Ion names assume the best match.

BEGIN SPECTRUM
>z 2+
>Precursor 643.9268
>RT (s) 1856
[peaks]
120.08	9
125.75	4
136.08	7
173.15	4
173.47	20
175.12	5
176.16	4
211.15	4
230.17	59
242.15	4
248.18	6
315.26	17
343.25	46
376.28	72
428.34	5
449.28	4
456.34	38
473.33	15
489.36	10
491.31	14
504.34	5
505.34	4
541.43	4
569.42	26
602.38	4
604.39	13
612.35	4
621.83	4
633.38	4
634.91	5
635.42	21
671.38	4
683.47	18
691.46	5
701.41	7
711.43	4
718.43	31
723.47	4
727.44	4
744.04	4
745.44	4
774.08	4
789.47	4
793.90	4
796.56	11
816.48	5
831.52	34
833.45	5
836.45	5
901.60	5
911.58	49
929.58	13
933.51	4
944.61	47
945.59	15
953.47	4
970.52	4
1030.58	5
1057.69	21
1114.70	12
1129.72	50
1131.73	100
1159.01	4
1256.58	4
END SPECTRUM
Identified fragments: 376.28 y1, 491.31 y2, 604.39 y3, 718.43 y4, 831.52 y5, 944.61 y6, 343.25 b1, 456.34 b2, 569.42 b3, 683.47 b4, 796.56 b5, 911.58 b6, 701.41 y4-NH3, 315.26 a1, 428.34 a2, 541.43 a3, 635.42 parent-NH3^2, 230.17 intact tag
Proposed peptide: [TMT6plex]-LLLNLDK[TMT6plex]
Certainty: 99%
Modifications: a TMT 6/10/11-plex tag on the N-terminus and a TMT 6/10/11-plex tag on K7 | Theoretical neutral mass: 1285.8375 Da | Backbone bonds with an ion: 6 of 6 | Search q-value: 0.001 | From protein: Uncharacterized protein (CHLRE_09g395769v5, A0A2K3DEL0) | Order taken from the database: none

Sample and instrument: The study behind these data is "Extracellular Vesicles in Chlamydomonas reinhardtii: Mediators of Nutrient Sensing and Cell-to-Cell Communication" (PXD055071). Sample species: Chlamydomonas reinhardtii. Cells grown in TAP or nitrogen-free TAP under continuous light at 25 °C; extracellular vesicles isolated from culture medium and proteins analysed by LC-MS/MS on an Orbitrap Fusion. Recorded for this sample: material: extracellular vesicles from culture medium. Digested with trypsin. How were the spectra acquired? On Orbitrap Fusion, using HCD.